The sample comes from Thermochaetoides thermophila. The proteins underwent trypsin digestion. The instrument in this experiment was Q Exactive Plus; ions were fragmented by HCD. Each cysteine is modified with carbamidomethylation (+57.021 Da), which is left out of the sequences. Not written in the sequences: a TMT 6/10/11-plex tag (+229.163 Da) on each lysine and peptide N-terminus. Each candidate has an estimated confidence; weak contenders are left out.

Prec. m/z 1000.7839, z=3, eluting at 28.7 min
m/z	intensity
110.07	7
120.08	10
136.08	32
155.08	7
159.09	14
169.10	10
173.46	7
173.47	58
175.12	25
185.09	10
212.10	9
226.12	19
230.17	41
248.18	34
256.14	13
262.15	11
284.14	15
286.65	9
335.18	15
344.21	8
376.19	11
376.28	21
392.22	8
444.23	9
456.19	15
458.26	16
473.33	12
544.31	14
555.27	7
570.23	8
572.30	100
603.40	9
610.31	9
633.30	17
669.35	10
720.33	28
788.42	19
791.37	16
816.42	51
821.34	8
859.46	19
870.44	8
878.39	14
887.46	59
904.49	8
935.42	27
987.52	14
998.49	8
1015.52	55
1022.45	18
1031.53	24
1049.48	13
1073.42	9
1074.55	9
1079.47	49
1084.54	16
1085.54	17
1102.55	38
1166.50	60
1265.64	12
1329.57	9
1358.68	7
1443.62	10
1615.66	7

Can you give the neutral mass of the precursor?
Take the m/z, subtract 1.00728, multiply what remains by 3, and you get 2999.330 Da.

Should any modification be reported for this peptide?
No, none to report.

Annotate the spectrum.
175.12: y1
262.15: y2
376.19: y3
633.30: y6
720.33: y7
791.37: y8
878.39: y9
935.42: y10
1022.45: y11
1079.47: y12
1166.50: y13
1329.57: y14
1443.62: y15
1615.66: y17
344.21: b1
458.26: b2
572.30: b3
669.35: b4
816.42: b5
887.46: b6
1015.52: b7
1102.55: b8
555.27: b3-NH3
870.44: b6-NH3
998.49: b7-NH3
1084.54: b8-H2O
544.31: a3
788.42: a5
859.46: a6
987.52: a7
1074.55: a8
185.09: SP internal
212.10: NP internal
256.14: PW-CO internal
284.14: PW internal
444.23: PFAQ internal
456.19: PWGD internal
570.23: PWGDN internal
120.08: imm. F
136.08: imm. Y
159.09: imm. W
230.17: intact tag
1085.54: b8-H2O iso1

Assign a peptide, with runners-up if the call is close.
NNNPFAQSPWGDNYSGSGSASGAENSR
ID confidence: very high

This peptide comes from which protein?
UBX domain-containing protein (CTHT_0055830, G0SC40, Chaetomium thermophilum), residues 161 to 187.

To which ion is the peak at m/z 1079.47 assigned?
m/z 1079.47 is assigned as y12, that is, the last 12 residues (GSGSASGAENSR), charge 1+.

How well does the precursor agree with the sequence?
m/z (calc) = 1000.7817; error = +2.2 ppm.

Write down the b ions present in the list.
b1, b2, b3, b4, b5, b6, b7 and b8.